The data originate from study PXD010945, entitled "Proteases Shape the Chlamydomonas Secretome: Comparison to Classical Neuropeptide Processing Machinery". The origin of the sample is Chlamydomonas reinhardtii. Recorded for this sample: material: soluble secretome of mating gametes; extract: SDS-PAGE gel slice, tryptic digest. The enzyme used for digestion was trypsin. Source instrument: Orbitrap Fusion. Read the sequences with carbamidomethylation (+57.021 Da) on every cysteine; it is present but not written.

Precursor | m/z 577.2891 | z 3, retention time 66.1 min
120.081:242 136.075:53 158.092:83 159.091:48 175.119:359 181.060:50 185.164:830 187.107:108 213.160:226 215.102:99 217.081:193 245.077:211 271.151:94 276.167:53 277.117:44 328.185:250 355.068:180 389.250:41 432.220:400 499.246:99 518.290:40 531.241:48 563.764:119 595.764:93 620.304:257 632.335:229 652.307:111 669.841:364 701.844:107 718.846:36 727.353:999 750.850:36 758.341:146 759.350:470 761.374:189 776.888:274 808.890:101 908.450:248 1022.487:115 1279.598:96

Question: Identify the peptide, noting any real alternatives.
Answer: IVDVLEM(ox)RPNDAADR
Certainty: 99%

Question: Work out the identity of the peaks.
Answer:
158.09 y1-NH3
175.12 y1
185.16 a2
187.11 internal-VD-CO
213.16 b2
215.10 internal-VD
328.19 b3
432.22 y4
499.25 y9-CH4SO^2+
531.24 y9^2+
563.76 y10-CH4SO^2+
595.76 y10^2+
620.30 y11-CH4SO^2+
652.31 y11^2+
669.84 y12-CH4SO^2+
701.84 y12^2+
727.35 y13-CH4SO^2+
750.85 y13-NH3^2+
758.34 y7
759.35 y13^2+
776.89 y14-CH4SO^2+
808.89 y14^2+

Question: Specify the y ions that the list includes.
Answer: y1, y4, y7, y9, y10, y11, y12, y13 and y14.

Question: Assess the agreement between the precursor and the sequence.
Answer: Since the calculated m/z is 577.2894, the error works out to -0.6 ppm.